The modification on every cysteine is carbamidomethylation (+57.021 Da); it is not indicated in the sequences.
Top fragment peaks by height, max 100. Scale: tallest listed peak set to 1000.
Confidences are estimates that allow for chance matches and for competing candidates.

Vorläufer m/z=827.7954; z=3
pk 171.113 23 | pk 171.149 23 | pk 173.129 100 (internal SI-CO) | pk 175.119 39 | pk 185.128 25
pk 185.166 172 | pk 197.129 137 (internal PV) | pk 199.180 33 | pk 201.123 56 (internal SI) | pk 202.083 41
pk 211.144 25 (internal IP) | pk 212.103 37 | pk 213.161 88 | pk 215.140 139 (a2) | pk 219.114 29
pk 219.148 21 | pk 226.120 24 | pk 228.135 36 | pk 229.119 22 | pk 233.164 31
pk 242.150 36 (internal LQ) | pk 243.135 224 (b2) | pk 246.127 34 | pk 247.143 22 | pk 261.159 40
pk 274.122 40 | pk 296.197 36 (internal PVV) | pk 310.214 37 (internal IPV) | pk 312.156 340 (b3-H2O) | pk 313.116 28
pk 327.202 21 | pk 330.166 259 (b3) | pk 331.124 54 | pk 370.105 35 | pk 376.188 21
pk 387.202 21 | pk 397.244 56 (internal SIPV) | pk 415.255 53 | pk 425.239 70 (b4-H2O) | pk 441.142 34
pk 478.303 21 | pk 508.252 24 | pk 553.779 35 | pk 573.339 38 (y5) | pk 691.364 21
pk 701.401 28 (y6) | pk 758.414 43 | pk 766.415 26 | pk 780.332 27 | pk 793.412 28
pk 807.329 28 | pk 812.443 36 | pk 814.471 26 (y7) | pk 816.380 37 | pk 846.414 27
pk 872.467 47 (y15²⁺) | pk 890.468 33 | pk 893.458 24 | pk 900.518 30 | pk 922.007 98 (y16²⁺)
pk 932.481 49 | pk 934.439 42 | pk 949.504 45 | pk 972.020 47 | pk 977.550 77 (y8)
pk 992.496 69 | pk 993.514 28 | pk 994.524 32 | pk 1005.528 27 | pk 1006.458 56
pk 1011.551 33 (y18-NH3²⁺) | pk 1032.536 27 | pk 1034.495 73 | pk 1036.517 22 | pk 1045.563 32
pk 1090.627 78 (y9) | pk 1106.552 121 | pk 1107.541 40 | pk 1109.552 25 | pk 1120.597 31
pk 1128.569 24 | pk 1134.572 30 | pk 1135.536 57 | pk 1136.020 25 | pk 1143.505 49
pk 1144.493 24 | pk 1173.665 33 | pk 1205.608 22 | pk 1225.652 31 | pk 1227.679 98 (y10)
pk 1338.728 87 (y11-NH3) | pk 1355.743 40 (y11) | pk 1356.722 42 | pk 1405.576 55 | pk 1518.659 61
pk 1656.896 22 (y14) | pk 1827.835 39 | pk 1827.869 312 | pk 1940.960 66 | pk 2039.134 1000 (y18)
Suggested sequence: LESIPVVSTSLQHLYLQANQIK (0.99)
Modifications: none
Intensity explained: 50%
Source protein: Fibromodulin (fmoda, Q4V9E0)
Protein positions: 271-292
Taxon: Danio rerio
Measured neutral mass: 2480.364 Da

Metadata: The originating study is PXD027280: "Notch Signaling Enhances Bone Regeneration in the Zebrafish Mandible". The sample was sourced from Danio rerio. Experimental condition: material: regenerating mandible tissue. For digestion, trypsin was used. What were the spectra measured on? Q Exactive HF. Processing: isotope clusters collapsed and converted to charge 1; other peaks left as measured.